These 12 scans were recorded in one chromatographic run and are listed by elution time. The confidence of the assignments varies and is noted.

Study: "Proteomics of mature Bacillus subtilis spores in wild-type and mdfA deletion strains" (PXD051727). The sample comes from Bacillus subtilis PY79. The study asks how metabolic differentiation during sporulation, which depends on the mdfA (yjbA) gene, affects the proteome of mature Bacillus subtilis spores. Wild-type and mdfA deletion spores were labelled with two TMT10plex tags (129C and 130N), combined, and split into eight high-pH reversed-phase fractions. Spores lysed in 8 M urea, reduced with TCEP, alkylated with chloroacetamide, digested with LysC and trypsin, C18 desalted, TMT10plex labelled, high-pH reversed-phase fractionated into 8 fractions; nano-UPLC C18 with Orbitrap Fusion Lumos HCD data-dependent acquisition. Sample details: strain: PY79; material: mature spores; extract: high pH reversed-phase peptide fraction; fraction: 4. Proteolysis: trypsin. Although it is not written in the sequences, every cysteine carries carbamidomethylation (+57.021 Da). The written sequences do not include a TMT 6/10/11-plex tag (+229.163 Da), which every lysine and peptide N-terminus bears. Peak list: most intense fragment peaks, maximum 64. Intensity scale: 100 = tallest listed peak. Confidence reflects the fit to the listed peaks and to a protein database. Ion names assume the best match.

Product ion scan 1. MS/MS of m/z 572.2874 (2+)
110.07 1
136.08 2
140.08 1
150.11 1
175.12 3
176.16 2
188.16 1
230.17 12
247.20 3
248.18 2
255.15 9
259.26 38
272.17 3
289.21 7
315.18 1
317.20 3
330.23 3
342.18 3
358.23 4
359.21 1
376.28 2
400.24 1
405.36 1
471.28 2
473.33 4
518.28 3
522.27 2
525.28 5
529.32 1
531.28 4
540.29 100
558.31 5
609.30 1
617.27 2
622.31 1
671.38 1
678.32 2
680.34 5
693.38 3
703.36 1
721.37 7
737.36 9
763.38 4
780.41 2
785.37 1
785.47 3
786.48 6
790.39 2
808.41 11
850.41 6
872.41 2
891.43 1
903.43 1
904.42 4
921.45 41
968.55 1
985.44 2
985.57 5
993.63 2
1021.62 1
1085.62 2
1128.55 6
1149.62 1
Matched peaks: 175.12 -> y(1) +R, 272.17 -> y(2) +P, 359.21 -> y(3) +S, 522.27 -> y(4) +Y, 609.30 -> y(5) +S, 680.34 -> y(6) +A, 317.20 -> b(1) +S, 622.31 -> b(4) +M[Oxidation]AS, 785.37 -> b(5) +Y, 872.41 -> b(6) +S, 255.15 -> y(2)-NH3, 342.18 -> y(3)-NH3, 763.38 -> y(7)-CH4SO, 400.24 -> b(2)-CH4SO, 471.28 -> b(3)-CH4SO, 558.31 -> b(4)-CH4SO, 721.37 -> b(5)-CH4SO, 808.41 -> b(6)-CH4SO, 289.21 -> a(1), 540.29 -> prec-CH4SO++, 136.08 -> imm Y, 230.17 -> tag ion
Interpretation: SM[Oxidation]ASYSPR
Confidence: 0.90
PTMs: oxidation on M2 | Cleavages seen: 7 of 7 | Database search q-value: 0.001 | Observed mass: 1142.560 Da

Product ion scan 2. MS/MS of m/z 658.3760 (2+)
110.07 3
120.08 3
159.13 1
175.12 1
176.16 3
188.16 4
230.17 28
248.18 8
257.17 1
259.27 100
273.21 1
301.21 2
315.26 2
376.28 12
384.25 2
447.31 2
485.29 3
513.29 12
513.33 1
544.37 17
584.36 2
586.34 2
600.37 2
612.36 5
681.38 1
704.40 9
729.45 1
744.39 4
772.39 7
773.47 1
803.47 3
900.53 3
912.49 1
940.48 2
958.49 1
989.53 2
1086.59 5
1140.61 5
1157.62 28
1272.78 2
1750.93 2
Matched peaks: 376.28 -> y(1) +K, 447.31 -> y(2) +A, 544.37 -> y(3) +P, 704.40 -> y(4) +C, 803.47 -> y(5) +V, 989.53 -> y(7) +GE, 384.25 -> b(2) +PG, 513.29 -> b(3) +E, 612.36 -> b(4) +V, 772.39 -> b(5) +C, 940.48 -> b(7) +PA, 485.29 -> a(3), 584.36 -> a(4), 744.39 -> a(5), 912.49 -> a(7), 230.17 -> tag ion
Interpretation: PGEVCPAK
Confidence: 0.99
PTMs: only the fixed ones | Cleavages seen: 7 of 7 | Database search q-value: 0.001 | Observed mass: 1314.737 Da

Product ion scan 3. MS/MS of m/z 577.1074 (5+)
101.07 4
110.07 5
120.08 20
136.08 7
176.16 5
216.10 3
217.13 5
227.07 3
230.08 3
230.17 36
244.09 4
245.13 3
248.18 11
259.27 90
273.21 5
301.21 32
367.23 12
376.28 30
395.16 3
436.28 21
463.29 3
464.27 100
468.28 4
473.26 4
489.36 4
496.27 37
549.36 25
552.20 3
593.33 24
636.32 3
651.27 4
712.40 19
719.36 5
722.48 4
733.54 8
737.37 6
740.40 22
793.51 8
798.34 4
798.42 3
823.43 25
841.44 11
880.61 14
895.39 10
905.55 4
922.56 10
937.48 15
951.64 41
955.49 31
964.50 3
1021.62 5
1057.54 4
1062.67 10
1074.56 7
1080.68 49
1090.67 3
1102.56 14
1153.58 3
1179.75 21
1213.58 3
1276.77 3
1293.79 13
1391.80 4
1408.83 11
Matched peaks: 376.28 -> y(1) +K, 733.54 -> y(2) +K, 880.61 -> y(3) +F, 951.64 -> y(4) +A, 1080.68 -> y(5) +E, 1179.75 -> y(6) +V, 1293.79 -> y(7) +N, 1408.83 -> y(8) +N[Deamidated], 367.23 -> b(1) +H, 496.27 -> b(2) +E, 593.33 -> b(3) +P, 740.40 -> b(4) +F, 841.44 -> b(5) +T, 955.49 -> b(6) +N, 1102.56 -> b(7) +F, 1062.67 -> y(5)-H2O, 1276.77 -> y(7)-NH3, 1391.80 -> y(8)-NH3, 823.43 -> b(5)-H2O, 937.48 -> b(6)-H2O, 1213.58 -> b(8)-NH3, 468.28 -> a(2), 712.40 -> a(4), 1074.56 -> a(7), 216.10 -> int. TN, 217.13 -> int. PF-CO, 230.08 -> int. N[Deamidated]N, 244.09 -> int. QD, 245.13 -> int. PF, 101.07 -> imm Q, 110.07 -> imm H, 120.08 -> imm F, 230.17 -> tag ion
Interpretation: HEPFTNFQDQN[Deamidated]NVEAFKK
Confidence: 0.65
Alternatives: HEPFTNFQDQNN[Deamidated]VEAFKK, 0.20
Observed mass: 2880.501 Da

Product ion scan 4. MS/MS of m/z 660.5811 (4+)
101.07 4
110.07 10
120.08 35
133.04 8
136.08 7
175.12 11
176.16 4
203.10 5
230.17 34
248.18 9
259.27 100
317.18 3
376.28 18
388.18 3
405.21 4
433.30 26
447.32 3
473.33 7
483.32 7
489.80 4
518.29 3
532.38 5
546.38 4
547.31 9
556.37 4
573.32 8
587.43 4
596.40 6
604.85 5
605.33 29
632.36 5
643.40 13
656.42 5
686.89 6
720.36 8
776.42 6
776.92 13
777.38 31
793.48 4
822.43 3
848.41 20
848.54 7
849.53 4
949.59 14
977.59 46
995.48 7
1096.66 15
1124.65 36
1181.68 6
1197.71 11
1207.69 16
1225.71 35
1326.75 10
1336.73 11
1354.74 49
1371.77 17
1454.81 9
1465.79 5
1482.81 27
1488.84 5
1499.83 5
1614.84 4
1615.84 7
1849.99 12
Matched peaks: 175.12 -> y(1) +R, 405.21 -> y(3) +TE, 518.29 -> y(4) +L, 605.33 -> y(5) +S, 720.36 -> y(6) +N[Deamidated], 777.38 -> y(7) +G, 848.41 -> y(8) +A, 995.48 -> y(9) +F, 587.43 -> b(1) +K, 848.54 -> b(3) +FN, 977.59 -> b(4) +E, 1124.65 -> b(5) +F, 1225.71 -> b(6) +T, 1354.74 -> b(7) +E, 1482.81 -> b(8) +Q, 388.18 -> y(3)-NH3, 1207.69 -> b(6)-H2O, 1336.73 -> b(7)-H2O, 949.59 -> a(4), 1096.66 -> a(5), 1197.71 -> a(6), 1326.75 -> a(7), 1454.81 -> a(8), 101.07 -> imm Q, 120.08 -> imm F, 133.04 -> imm C(cam), 230.17 -> tag ion
Interpretation: KFNEFTEQCFAGN[Deamidated]SLTER selected as M+2
Confidence: 0.90
PTMs: deamidation on N13 | Cleavages seen: 15 of 17 | Observed mass: 2638.295 Da (M+2 peak)

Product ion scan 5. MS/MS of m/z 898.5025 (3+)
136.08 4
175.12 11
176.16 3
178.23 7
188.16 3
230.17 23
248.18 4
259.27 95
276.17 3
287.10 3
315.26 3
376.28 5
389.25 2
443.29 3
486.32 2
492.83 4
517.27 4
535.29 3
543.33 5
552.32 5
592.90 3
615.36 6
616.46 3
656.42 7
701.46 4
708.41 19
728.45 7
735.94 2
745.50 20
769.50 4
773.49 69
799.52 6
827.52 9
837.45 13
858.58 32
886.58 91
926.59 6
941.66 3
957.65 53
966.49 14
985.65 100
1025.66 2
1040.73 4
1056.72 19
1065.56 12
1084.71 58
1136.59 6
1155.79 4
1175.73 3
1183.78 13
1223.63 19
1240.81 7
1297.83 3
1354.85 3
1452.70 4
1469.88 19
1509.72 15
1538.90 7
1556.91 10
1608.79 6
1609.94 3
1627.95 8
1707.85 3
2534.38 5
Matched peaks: 175.12 -> y(1) +R, 276.17 -> y(2) +T, 389.25 -> y(3) +L, 552.32 -> y(4) +Y, 708.41 -> y(6) +GV, 837.45 -> y(7) +E, 966.49 -> y(8) +E, 1065.56 -> y(9) +V, 1136.59 -> y(10) +A, 1223.63 -> y(11) +S, 1452.70 -> y(14) +GGD, 1509.72 -> y(15) +G, 1608.79 -> y(16) +V, 1707.85 -> y(17) +V, 773.49 -> b(3) +GKE, 886.58 -> b(4) +L, 985.65 -> b(5) +V, 1084.71 -> b(6) +V, 1183.78 -> b(7) +V, 1240.81 -> b(8) +G, 1297.83 -> b(9) +G, 1354.85 -> b(10) +G, 1469.88 -> b(11) +D, 1556.91 -> b(12) +S, 1627.95 -> b(13) +A, 535.29 -> y(4)-NH3, 1538.90 -> b(12)-H2O, 1609.94 -> b(13)-H2O, 616.46 -> a(2), 745.50 -> a(3), 858.58 -> a(4), 957.65 -> a(5), 1056.72 -> a(6), 1155.79 -> a(7), 287.10 -> int. GGGD, 136.08 -> imm Y, 230.17 -> tag ion
Interpretation: GKELVVVGGGDSAVEEGVYLTR selected as M+1
Confidence: 0.99
PTMs: only the fixed ones | Cleavages seen: 18 of 21 | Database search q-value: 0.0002 | Observed mass: 2692.486 Da (M+1 peak)

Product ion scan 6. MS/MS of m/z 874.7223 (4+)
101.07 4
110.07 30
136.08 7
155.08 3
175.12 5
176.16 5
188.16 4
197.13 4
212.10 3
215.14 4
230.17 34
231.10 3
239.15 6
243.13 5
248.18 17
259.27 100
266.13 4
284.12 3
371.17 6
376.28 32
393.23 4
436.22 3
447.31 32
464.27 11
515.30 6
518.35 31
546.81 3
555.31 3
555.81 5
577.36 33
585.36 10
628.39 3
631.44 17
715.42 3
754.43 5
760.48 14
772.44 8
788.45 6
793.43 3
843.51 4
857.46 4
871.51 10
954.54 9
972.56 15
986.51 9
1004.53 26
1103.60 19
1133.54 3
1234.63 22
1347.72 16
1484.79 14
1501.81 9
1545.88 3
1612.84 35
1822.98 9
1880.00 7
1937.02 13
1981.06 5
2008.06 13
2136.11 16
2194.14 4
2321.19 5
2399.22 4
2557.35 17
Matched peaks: 376.28 -> y(1) +K, 447.31 -> y(2) +A, 518.35 -> y(3) +A, 631.44 -> y(4) +I, 760.48 -> y(5) +E, 393.23 -> b(1) +Y, 464.27 -> b(2) +A, 577.36 -> b(3) +L, 788.45 -> b(5) +PN, 1004.53 -> b(7) +SE, 1103.60 -> b(8) +V, 1234.63 -> b(9) +M, 1347.72 -> b(10) +I, 1484.79 -> b(11) +H, 1612.84 -> b(12) +Q, 1822.98 -> b(14) +PL, 1880.00 -> b(15) +G, 1937.02 -> b(16) +G, 2008.06 -> b(17) +A, 2136.11 -> b(18) +Q, 2321.19 -> b(20) +GQ, 986.51 -> b(7)-H2O, 212.10 -> int. PN, 215.14 -> int. EI-CO, 231.10 -> int. TE, 243.13 -> int. EI, 266.13 -> int. HQ, 101.07 -> imm Q, 110.07 -> imm H, 136.08 -> imm Y, 230.17 -> tag ion
Interpretation: YALPNSEVMIHQPLGGAQGQATEIEIAAK selected as M+1
Confidence: 0.90
PTMs: only the fixed ones | Cleavages seen: 21 of 28 | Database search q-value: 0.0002 | Observed mass: 3494.860 Da (M+1 peak)

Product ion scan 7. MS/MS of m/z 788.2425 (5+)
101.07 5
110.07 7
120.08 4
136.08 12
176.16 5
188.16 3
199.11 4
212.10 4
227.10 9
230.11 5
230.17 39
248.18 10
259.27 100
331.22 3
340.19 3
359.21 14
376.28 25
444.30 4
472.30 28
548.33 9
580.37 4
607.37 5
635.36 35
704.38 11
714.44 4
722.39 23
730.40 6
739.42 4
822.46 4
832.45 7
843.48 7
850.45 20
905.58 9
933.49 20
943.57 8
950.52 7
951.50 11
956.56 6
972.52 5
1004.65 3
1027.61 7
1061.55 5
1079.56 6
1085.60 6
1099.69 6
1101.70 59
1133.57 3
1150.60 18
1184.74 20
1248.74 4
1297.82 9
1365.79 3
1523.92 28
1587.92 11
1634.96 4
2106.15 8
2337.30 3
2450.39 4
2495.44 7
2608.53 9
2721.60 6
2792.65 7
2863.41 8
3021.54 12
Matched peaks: 376.28 -> y(1) +K, 548.33 -> y(3) +GD, 905.58 -> y(4) +K, 1004.65 -> y(5) +V, 1101.70 -> y(6) +P, 1248.74 -> y(7) +M[Oxidation], 1587.92 -> y(10) +PEI, 359.21 -> b(1) +E, 472.30 -> b(2) +L, 635.36 -> b(3) +Y, 722.39 -> b(4) +S, 850.45 -> b(5) +Q, 951.50 -> b(6) +T, 1079.56 -> b(7) +Q, 1150.60 -> b(8) +A, 2106.15 -> b(14), 1184.74 -> y(7)-CH4SO, 1297.82 -> y(8)-CH4SO, 1523.92 -> y(10)-CH4SO, 2495.44 -> y(16)-CH4SO, 2608.53 -> y(17)-CH4SO, 2721.60 -> y(18)-CH4SO, 2792.65 -> y(19)-CH4SO, 704.38 -> b(4)-H2O, 832.45 -> b(5)-H2O, 933.49 -> b(6)-H2O, 1061.55 -> b(7)-H2O, 1133.57 -> b(8)-NH3, 331.22 -> a(1), 444.30 -> a(2), 607.37 -> a(3), 822.46 -> a(5), 199.11 -> int. EP-CO, 212.10 -> int. QT-H2O, 227.10 -> int. EP, 230.11 -> int. QT, 340.19 -> int. IEP, 714.44 -> int. LNKE, 730.40 -> int. NKEE, 101.07 -> imm Q, 136.08 -> imm Y, 230.17 -> tag ion
Interpretation: ELYSQTQAILNKEEIEPEIM[Oxidation]PVKGDK selected as M+2
Confidence: 0.95
Alternatives: ELYSQTQAILN[Deamidated]KEEIEPEIM[Oxidation]PVKGDK selected as M+1, 0.05
The extra dalton could be deamidation or an isotope peak.
PTMs: oxidation on M20 | Cleavages seen: 16 of 25 | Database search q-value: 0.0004 | Observed mass: 3936.176 Da (M+2 peak)

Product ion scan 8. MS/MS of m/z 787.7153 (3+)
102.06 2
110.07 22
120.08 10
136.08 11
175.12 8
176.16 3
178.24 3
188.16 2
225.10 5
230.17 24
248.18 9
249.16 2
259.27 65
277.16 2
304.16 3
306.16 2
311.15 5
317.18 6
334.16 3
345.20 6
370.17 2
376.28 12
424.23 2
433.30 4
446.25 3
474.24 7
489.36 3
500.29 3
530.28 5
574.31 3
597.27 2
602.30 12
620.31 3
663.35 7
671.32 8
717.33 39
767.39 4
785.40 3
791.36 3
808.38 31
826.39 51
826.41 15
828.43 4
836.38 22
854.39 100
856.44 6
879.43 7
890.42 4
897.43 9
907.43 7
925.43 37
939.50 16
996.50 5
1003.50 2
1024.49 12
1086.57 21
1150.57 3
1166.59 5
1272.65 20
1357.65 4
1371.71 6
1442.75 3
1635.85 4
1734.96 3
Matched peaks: 175.12 -> y(1) +R, 304.16 -> y(2) +E, 890.42 -> y(6), 1003.50 -> y(7) +L, 1150.57 -> y(8) +F, 345.20 -> b(1) +D, 474.24 -> b(2) +E, 602.30 -> b(3) +Q, 717.33 -> b(4) +N[Deamidated], 854.39 -> b(5) +H, 925.43 -> b(6) +A, 1024.49 -> b(7) +V, 1357.65 -> b(9) +WF, 500.29 -> y(4)-CH4SO, 663.35 -> y(5)-CH4SO, 826.41 -> y(6)-CH4SO, 939.50 -> y(7)-CH4SO, 1086.57 -> y(8)-CH4SO, 1272.65 -> y(9)-CH4SO, 1371.71 -> y(10)-CH4SO, 1442.75 -> y(11)-CH4SO, 836.38 -> b(5)-H2O, 597.27 -> b(8)-NH3++, 446.25 -> a(2), 574.31 -> a(3), 826.39 -> a(5), 897.43 -> a(6), 996.50 -> a(7), 249.16 -> int. LY-CO, 277.16 -> int. LY, 306.16 -> int. WF-CO, 334.16 -> int. WF, 424.23 -> int. FLY, 102.06 -> imm E, 110.07 -> imm H, 120.08 -> imm F, 136.08 -> imm Y, 230.17 -> tag ion
Interpretation: DEQN[Deamidated]HAVWFLYYLM[Oxidation]ER selected as M+1
Confidence: 0.65
Observed mass: 2360.124 Da (M+1 peak)

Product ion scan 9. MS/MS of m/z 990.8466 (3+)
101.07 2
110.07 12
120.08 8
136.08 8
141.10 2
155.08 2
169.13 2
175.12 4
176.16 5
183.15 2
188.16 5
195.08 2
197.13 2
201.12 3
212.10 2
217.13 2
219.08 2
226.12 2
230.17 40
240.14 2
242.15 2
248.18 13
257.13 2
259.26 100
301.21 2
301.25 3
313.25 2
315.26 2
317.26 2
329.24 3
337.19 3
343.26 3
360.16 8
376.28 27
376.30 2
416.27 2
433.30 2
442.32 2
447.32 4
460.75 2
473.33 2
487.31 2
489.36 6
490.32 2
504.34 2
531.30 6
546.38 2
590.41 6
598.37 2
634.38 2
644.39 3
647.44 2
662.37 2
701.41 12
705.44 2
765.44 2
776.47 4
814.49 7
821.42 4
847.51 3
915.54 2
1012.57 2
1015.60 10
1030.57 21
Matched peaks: 376.28 -> y(1) +K, 489.36 -> y(2) +I, 590.41 -> y(3) +T, 705.44 -> y(4) +D, 776.47 -> y(5) +A, 847.51 -> y(6) +A, 1015.60 -> y(8) +PA, 329.24 -> b(1) +V, 416.27 -> b(2) +S, 531.30 -> b(3) +D, 644.39 -> b(4) +L, 701.41 -> b(5) +G, 814.49 -> b(6) +I, 915.54 -> b(7) +T, 1030.57 -> b(8) +D, 1012.57 -> b(8)-H2O, 301.25 -> a(1), 240.14 -> int. APA, 360.16 -> int. DPF, 120.08 -> imm F, 230.17 -> tag ion
Interpretation: VSDLGITDPFDMGSAM[Oxidation]APAAADTIK selected as M+2
Confidence: 0.60
Alternatives: VSDLGITDPFDM[Oxidation]GSAMAPAAADTIK selected as M+2, 0.35
The fragments leave the site open.
Observed mass: 2969.518 Da (M+2 peak)

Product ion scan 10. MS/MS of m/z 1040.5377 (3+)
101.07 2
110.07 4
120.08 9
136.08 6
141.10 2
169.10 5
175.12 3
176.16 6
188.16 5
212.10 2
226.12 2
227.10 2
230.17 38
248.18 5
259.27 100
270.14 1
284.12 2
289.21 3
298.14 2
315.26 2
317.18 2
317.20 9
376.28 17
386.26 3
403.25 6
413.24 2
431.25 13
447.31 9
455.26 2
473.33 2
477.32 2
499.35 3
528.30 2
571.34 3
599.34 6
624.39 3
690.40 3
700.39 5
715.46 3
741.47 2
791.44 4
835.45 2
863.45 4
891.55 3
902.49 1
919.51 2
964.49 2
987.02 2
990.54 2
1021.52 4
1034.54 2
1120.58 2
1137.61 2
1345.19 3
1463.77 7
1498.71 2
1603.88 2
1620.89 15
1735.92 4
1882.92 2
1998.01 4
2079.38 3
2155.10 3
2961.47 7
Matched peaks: 376.28 -> y(1) +K, 447.31 -> y(2) +A, 690.40 -> y(4) +NE, 791.44 -> y(5) +T, 919.51 -> y(6) +Q, 990.54 -> y(7) +A, 1137.61 -> y(8) +F, 1620.89 -> y(12), 1735.92 -> y(13) +D, 1998.01 -> y(15) +FD, 317.20 -> b(1) +S, 431.25 -> b(2) +N, 528.30 -> b(3) +P, 599.34 -> b(4) +A, 700.39 -> b(5) +T, 863.45 -> b(6) +Y, 964.49 -> b(7) +T, 1021.52 -> b(8) +G, 1120.58 -> b(9) +V, 902.49 -> y(6)-NH3, 413.24 -> b(2)-H2O, 289.21 -> a(1), 403.25 -> a(2), 571.34 -> a(4), 835.45 -> a(6), 270.14 -> int. PAT, 101.07 -> imm Q, 120.08 -> imm F, 136.08 -> imm Y, 230.17 -> tag ion
Interpretation: SNPATYTGVFDDIRDVFAQTNEAK selected as M+2
Confidence: 0.99
PTMs: only the fixed ones | Cleavages seen: 18 of 23 | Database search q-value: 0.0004 | Observed mass: 3118.591 Da (M+2 peak)

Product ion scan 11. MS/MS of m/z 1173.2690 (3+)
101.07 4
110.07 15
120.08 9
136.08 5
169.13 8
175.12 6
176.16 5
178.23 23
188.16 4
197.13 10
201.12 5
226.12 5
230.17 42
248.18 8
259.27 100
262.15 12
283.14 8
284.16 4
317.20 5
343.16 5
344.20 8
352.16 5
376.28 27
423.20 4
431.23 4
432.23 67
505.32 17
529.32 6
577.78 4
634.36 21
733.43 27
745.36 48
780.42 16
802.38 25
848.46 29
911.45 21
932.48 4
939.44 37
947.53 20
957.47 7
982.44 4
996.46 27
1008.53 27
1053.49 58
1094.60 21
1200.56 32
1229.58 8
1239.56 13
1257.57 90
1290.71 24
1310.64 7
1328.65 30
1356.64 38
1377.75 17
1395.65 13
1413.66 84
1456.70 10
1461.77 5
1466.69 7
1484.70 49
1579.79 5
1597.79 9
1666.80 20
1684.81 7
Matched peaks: 376.28 -> y(1) +K, 505.32 -> y(2) +E, 634.36 -> y(3) +E, 733.43 -> y(4) +V, 848.46 -> y(5) +D, 947.53 -> y(6) +V, 1094.60 -> y(7) +F, 1290.71 -> y(9) +PV, 1377.75 -> y(10) +S, 317.20 -> b(1) +S, 432.23 -> b(2) +D, 745.36 -> b(5) +PTD, 802.38 -> b(6) +G, 939.44 -> b(7) +H, 996.46 -> b(8) +G, 1053.49 -> b(9) +G, 1200.56 -> b(10) +F, 1257.57 -> b(11) +G, 1356.64 -> b(12) +V, 1413.66 -> b(13) +G, 1484.70 -> b(14) +A, 1597.79 -> b(15) +L, 1684.81 -> b(16) +S, 1239.56 -> b(11)-H2O, 1395.65 -> b(13)-H2O, 1466.69 -> b(14)-H2O, 1666.80 -> b(16)-H2O, 911.45 -> a(7), 1229.58 -> a(11), 1328.65 -> a(12), 1456.70 -> a(14), 169.13 -> int. PV-CO, 197.13 -> int. PV, 201.12 -> int. LS, 284.16 -> int. SPV, 343.16 -> int. LDN, 344.20 -> int. PVF, 431.23 -> int. SPVF, 110.07 -> imm H, 120.08 -> imm F, 230.17 -> tag ion
Interpretation: SDPTDGHGGFGVGALSLDNISPVFVDVEEK selected as M+1
Confidence: 0.95
PTMs: only the fixed ones | Cleavages seen: 23 of 29 | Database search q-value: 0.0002 | Observed mass: 3516.785 Da (M+1 peak)

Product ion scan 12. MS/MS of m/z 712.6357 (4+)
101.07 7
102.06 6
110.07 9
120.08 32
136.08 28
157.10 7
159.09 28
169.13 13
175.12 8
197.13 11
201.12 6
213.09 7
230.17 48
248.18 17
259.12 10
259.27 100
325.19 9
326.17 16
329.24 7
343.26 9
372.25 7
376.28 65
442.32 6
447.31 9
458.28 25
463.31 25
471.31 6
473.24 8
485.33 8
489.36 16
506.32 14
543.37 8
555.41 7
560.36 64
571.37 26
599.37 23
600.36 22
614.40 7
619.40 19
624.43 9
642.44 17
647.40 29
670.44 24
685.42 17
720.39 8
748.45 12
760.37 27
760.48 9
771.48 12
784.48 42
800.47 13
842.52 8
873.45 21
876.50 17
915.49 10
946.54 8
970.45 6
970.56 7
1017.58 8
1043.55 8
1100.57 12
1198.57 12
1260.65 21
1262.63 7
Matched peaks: 376.28 -> y(1) +K, 463.31 -> y(2) +S, 560.36 -> y(3) +P, 647.40 -> y(4) +S, 760.48 -> y(5) +L, 946.54 -> y(7) +N[Deamidated]A, 1017.58 -> y(8) +A, 343.26 -> b(1) +I, 458.28 -> b(2) +D, 571.37 -> b(3) +I, 670.44 -> b(4) +V, 784.48 -> b(5) +N, 970.56 -> b(6) +W, 543.37 -> a(3), 642.44 -> a(4), 326.17 -> int. PVE, 473.24 -> int. PVEF, 102.06 -> imm E, 120.08 -> imm F, 159.09 -> imm W, 230.17 -> tag ion
Interpretation: IDIVNWSSDPVEFVAN[Deamidated]ALSPSK
Confidence: 0.90
PTMs: deamidation on N16 | Cleavages seen: 13 of 21 | Observed mass: 2846.514 Da